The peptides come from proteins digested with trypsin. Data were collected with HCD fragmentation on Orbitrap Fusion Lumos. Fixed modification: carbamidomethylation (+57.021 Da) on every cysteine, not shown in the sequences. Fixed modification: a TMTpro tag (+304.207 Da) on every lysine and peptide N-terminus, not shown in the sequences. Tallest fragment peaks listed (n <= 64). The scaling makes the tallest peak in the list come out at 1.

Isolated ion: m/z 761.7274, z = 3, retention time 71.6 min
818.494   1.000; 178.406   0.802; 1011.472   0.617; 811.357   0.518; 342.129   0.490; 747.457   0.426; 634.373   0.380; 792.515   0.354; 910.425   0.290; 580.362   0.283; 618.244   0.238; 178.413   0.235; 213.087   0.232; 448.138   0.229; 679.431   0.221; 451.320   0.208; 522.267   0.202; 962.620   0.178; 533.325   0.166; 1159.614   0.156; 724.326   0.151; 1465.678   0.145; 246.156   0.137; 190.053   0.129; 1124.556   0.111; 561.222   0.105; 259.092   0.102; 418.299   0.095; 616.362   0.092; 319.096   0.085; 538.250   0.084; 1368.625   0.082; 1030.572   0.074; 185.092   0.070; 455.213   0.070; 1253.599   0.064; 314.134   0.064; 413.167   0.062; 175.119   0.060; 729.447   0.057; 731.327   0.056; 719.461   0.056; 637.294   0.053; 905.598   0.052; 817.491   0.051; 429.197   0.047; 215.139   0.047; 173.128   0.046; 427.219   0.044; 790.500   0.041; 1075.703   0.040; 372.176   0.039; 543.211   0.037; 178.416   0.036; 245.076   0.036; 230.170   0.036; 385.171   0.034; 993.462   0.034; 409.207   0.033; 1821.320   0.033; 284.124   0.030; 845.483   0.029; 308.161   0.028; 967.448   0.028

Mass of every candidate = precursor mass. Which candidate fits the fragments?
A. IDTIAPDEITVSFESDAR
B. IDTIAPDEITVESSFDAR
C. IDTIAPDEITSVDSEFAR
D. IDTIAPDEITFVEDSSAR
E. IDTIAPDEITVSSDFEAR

Select E (IDTIAPDEITVSSDFEAR).

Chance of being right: 99%
Labelled peaks:
y(1)	175.12
y(2)	246.16
y(4)	522.27
y(5)	637.29
y(6)	724.33
y(7)	811.36
y(8)	910.43
y(9)	1011.47
y(10)	1124.56
y(11)	1253.60
y(12)	1368.63
y(13)	1465.68
b(1)	418.30
b(2)	533.33
b(3)	634.37
b(4)	747.46
b(5)	818.49
b(7)	1030.57
b(8)	1159.61
y(9)-H2O	993.46
b(3)-H2O	616.36
b(4)-H2O	729.45
a(4)	719.46
a(5)	790.50
internal PD-CO	185.09
internal PD	213.09
internal TI	215.14
internal DE	245.08
internal APD	284.12
internal PDE	342.13
internal APDE	413.17
internal PDEI	455.21